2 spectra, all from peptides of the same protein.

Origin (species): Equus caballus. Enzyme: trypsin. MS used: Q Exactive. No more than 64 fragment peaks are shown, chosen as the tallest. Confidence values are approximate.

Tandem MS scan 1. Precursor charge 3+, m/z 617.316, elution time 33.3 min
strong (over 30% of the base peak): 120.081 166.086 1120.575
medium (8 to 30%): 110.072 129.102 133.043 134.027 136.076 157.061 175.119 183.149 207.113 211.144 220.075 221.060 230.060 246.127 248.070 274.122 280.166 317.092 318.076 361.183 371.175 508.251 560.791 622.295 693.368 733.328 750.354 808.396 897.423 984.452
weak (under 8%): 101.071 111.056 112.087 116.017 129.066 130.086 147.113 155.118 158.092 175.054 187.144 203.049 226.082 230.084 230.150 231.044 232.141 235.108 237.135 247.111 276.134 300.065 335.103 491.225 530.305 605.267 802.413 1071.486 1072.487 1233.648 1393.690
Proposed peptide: VM(+15.99)PIC(+57.02)LPSKDYAQVGR, 0.99
Fragment assignments: 1120.575: y10, 133.043: immonium C(cam), 175.119: y1, 136.076: immonium Y, 693.368: y6, 560.791: y10^2, 280.166: b3-CH4SO, 808.396: y7, 101.071: immonium Q, 1393.690: y12, 247.111: b2, 1233.648: y11, 802.413: y14^2, 530.305: y5, 158.092: y1-NH3, 232.141: y2, 112.087: immonium R-NH3
Probable second peptide in the scan: C(+57.02)SSFQNFGER/2 at m/z 616.26, with 248.070: b2, 335.103: b3, 361.183: y3, 508.251: y4, 622.295: y5, 750.354: y6, 897.423: y7, 984.452: y8, 1071.486: y9

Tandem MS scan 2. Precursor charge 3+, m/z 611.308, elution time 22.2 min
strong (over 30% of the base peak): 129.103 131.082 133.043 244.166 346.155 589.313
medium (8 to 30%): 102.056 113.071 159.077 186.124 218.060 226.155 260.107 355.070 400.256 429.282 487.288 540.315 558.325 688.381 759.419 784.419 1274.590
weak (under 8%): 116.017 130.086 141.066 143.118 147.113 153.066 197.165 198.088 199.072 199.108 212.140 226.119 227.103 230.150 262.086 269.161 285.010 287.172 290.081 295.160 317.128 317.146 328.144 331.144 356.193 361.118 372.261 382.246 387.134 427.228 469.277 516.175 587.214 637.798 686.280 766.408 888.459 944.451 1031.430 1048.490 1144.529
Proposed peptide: ASGTKLPEC(+57.02)EAVC(+57.02)GKPK, 0.99
Fragment assignments: 129.103: y1-H2O, 589.313: y5, 133.043: immonium C(cam), 244.166: y2, 346.155: int. C(+57.02)GK, 131.082: a2, 159.077: b2, 102.056: immonium E, 688.381: y6, 1274.590: y11, 558.325: b6, 186.124: int. GK, 759.419: y7, 429.282: y4, 400.256: int. GTKL, 260.107: int. VC(+57.02), 218.060: int. C(+57.02)G, 226.155: y2-H2O, 784.419: b8, 540.315: b6-H2O, 290.081: int. EC(+57.02), 147.113: y1, 587.214: int. PEC(+57.02)EA, 227.103: int. PE, 387.134: int. PEC(+57.02), 888.459: y8, 516.175: int. PEC(+57.02)E, 637.798: y11^2, 141.066: b2-H2O, 198.088: b3-H2O, 269.161: int. GTK-H2O, 361.118: int. C(+57.02)EA, 230.150: int. TK, 1048.490: y9, 199.108: int. PE-CO, 372.261: y3, 331.144: int. AVC(+57.02), 295.160: y5^2, 766.408: b8-H2O, 317.146: b4, 287.172: int. GTK, 686.280: int. PEC(+57.02)EAV, 262.086: int. EC(+57.02)-CO, 1144.529: b11, 212.140: int. TK-H2O, 944.451: b9, 427.228: b5-H2O, 130.086: y1-NH3, 317.128: int. VC(+57.02)G

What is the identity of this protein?
Haptoglobin (LOC100067869, F6XWM5).

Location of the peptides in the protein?
ASGTKLPECEAVCGKPK (97-113), VMPICLPSKDYAQVGR (222-237).

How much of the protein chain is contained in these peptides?
The sequence coverage is 33 of 366 residues, equal to 9%.